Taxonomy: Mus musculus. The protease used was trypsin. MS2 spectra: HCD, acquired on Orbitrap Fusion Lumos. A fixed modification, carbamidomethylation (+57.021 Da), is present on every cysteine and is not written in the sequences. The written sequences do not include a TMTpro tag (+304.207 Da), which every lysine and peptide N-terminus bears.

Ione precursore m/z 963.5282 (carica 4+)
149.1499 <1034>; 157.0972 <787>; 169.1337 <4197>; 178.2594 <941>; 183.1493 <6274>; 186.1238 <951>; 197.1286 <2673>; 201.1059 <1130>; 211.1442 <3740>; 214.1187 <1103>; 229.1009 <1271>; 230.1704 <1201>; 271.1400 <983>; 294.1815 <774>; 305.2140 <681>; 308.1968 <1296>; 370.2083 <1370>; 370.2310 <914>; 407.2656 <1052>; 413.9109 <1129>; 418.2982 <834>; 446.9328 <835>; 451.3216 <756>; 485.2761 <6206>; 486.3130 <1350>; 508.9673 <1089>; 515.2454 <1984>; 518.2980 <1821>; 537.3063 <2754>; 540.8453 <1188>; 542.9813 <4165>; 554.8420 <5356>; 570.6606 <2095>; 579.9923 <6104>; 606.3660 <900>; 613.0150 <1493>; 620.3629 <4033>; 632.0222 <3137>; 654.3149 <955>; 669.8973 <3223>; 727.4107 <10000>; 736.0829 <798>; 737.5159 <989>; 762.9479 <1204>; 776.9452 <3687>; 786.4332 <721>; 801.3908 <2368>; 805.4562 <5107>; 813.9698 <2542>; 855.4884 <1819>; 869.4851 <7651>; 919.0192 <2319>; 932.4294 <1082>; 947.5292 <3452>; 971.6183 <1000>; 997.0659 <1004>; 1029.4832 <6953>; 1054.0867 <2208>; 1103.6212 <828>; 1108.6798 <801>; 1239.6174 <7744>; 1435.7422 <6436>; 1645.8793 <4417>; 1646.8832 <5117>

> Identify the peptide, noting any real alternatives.
KYAHMVDVGQVGVNVPIPVPLPMFSFTGSR
Confidence: 0.99

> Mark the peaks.
654.31 = y6, 801.39 = y7, 932.43 = y8, 1029.48 = y9, 515.25 = y9(2+), 1239.62 = y11, 1435.74 = y13, 1645.88 = y15, 737.52 = b1, 971.62 = b3, 486.31 = b3(2+), 1108.68 = b4, 554.84 = b4(2+), 370.23 = b4(3+), 620.36 = b5(2+), 413.91 = b5(3+), 669.90 = b6(2+), 446.93 = b6(3+), 727.41 = b7(2+), 485.28 = b7(3+), 776.95 = b8(2+), 518.30 = b8(3+), 805.46 = b9(2+), 537.31 = b9(3+), 869.49 = b10(2+), 579.99 = b10(3+), 919.02 = b11(2+), 613.02 = b11(3+), 947.53 = b12(2+), 632.02 = b12(3+), 997.07 = b13(2+), 1054.09 = b14(2+), 1103.62 = b15(2+), 736.08 = b15(3+), 157.10 = int. VG, 169.13 = int. VP-CO, 183.15 = int. PI-CO, 186.12 = int. VN-CO, 197.13 = int. VP, 201.11 = int. PM-CO, 211.14 = int. PI, 214.12 = int. VN, 229.10 = int. PM, 271.14 = int. GVN, 294.18 = int. PVP, 308.20 = int. PIP, 370.21 = int. VGVN, 407.27 = int. VPIP, 305.21 = whole tag, 1646.88 = y15+i

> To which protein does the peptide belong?
Methylmalonate-semialdehyde/malonate-semialdehyde dehydrogenase [acylating], mitochondrial (Aldh6a1, Q9EQ20), residues 459 to 488.